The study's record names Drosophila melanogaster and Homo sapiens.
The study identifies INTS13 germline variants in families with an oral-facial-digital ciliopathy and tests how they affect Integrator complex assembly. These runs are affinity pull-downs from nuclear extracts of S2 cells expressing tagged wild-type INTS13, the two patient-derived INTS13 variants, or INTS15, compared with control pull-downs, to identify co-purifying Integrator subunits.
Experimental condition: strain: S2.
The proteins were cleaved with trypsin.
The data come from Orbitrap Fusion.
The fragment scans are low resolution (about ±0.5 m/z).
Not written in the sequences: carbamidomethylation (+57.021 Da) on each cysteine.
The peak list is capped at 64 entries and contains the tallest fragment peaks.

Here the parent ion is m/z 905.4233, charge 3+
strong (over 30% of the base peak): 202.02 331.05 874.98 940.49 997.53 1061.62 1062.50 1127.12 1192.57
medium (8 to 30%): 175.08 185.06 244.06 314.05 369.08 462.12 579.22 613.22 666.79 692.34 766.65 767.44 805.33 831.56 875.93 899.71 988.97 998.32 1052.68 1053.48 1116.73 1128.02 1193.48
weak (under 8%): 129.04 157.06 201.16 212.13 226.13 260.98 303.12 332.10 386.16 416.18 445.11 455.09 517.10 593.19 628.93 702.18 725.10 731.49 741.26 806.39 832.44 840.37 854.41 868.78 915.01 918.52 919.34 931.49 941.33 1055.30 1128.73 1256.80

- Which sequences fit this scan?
  1. SNEMMQNMSEAEREEIILYLQR [99%]

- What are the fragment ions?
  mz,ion
1127.12,y18^2
1061.62,y17^2
997.53,y16^2
940.49,y15^2
331.05,b3
874.98,y14^2
202.02,b2
1192.57,y19^2
1052.68,y17-18^2
988.97,y16-17^2 or y16-18^2
462.12,b4
831.56,y13^2
314.05,b3-17
185.06,b2-17
692.34,y5
805.33,y6
579.22,y4
175.08,y1
899.71,prec-18^3
666.79,y10^2
766.65,y12^2
931.49,y15-18^2
806.39,y6 isotope
445.11,b4-17
593.19,b5
157.06,y1-18
303.12,y2
918.52,y7
416.18,y3
731.49,y11^2

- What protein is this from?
  RE70822p (BAG2, Q9VUQ1, Drosophila melanogaster), residues 114 to 135 (not unique: other genes encoding it, 2).

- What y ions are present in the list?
  y1, y2, y3, y4, y5, y6, y7, y10, y11, y12, y13, y14, y15, y16, y17, y18 and y19.